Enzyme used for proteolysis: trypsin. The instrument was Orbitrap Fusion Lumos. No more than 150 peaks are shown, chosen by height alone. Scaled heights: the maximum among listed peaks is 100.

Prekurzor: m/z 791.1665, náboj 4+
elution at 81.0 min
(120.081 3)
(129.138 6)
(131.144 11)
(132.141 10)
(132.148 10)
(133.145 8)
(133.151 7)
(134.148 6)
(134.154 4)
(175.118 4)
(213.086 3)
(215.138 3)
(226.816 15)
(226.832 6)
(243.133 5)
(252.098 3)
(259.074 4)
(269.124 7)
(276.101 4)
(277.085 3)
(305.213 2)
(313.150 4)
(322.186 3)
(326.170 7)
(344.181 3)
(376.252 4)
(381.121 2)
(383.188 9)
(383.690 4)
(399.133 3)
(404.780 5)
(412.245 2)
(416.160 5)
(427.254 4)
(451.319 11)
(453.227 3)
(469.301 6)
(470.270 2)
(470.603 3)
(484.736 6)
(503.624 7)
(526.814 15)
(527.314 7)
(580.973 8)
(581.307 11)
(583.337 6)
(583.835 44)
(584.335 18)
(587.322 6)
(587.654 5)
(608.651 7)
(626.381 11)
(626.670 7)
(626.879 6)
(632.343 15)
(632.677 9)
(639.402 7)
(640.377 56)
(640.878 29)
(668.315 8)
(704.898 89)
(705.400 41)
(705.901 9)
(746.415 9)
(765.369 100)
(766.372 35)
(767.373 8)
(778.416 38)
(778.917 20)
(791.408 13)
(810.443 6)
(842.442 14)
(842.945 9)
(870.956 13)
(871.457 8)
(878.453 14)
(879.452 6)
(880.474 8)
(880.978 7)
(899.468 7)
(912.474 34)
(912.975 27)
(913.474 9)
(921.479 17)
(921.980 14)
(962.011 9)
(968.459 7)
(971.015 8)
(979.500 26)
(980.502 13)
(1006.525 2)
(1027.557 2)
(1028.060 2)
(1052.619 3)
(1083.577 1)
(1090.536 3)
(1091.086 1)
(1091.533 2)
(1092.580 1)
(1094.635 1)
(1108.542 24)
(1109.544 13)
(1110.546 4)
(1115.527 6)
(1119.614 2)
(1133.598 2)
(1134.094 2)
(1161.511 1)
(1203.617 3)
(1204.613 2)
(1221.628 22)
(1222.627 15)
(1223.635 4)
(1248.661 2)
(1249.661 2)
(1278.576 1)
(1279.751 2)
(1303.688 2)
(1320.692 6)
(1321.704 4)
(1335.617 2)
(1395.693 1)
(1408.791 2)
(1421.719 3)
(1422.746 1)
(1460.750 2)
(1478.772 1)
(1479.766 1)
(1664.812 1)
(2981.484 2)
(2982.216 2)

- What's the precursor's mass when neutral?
  It is 3160.637 Da, since (m/z − 1.00728) × 4 gives that value.

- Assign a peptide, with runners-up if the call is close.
  1) (tmtpro)-AK(tmtpro)EDNIEM(ox)QGTVLETLPNTMFR (near certain, 99%)

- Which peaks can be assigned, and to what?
  y6 (765.369) | b7^2 (704.898) | b6^2 (640.377) | b5^2 (583.835) | b7^2 M+1 (705.400) | b8^2 (778.416) | y6 M+1 (766.372) | b11-H2O^2 (912.474) | b6^2 M+1 (640.878) | b11-H2O^2 M+1 (912.975) | y8 (979.500) | y9 (1108.542) | y10 (1221.628) | b8^2 M+1 (778.917) | b5^2 M+1 (584.335) | b11^2 (921.479) | b4^2 (526.814) | y10 M+1 (1222.627) | b11^2 M+1 (921.980) | y7 (878.453) | b9^2 (842.442) | b10^2 (870.956) | y9 M+1 (1109.544) | y8 M+1 (980.502) | reporter ion (131.144) | reporter ion (132.148) | reporter ion (132.141) | y6^2 (383.188) | b12-H2O^2 (962.011) | b7^2 M+2 (705.901) | b9^2 M+1 (842.945) | b11-H2O^2 M+2 (913.474) | reporter ion (133.145) | b12^2 (971.015) | y5 (668.315) | y6 M+2 (767.373) | b10^2 M+1 (871.457) | LET-H2O internal (326.170) | y4-NH3^2 (269.124) | reporter ion (133.151) | b4^2 M+1 (527.314) | y7 M+1 (879.452) | y11 (1320.692) | reporter ion (129.138) | reporter ion (134.148) | b3^2 (469.301) | IE internal (243.133) | b2^2 (404.780) | y10 M+2 (1223.635) | M(ox)Q internal (276.101) | PNT internal (313.150) | y1 (175.118) | y9 M+2 (1110.546) | y6^2 M+1 (383.690) | EM(ox)-H2O internal (259.074) | y11 M+1 (1321.704) | reporter ion (134.154) | b1 (376.252) | EM(ox) internal (277.085) | y9-H2O (1090.536) | LET internal (344.181) | y10-H2O (1203.617) | immonium F (120.081) | y3 (453.227) | TL internal (215.138) | y2 (322.186) | b4 (1052.619) | b13^2 (1027.557) | b7 (1408.791) | cleaved tag (305.213) | y9-H2O M+1 (1091.533) | y10-H2O M+1 (1204.613) | b13^2 M+1 (1028.060) | b15-H2O^2 (1133.598) | b6 (1279.751) | y13-H2O (1460.750) | b15-H2O^2 M+1 (1134.094) | y13 (1478.772) | y13 M+1 (1479.766)
Looks chimeric with: (tmtpro)-SEEGNFFYGVEVASTK(tmtpro) [z=3] - y1 (451.319) | y3 (639.402) | b6 (968.459) | y8 (1094.635) | b7 (1115.527) | b9 (1335.617)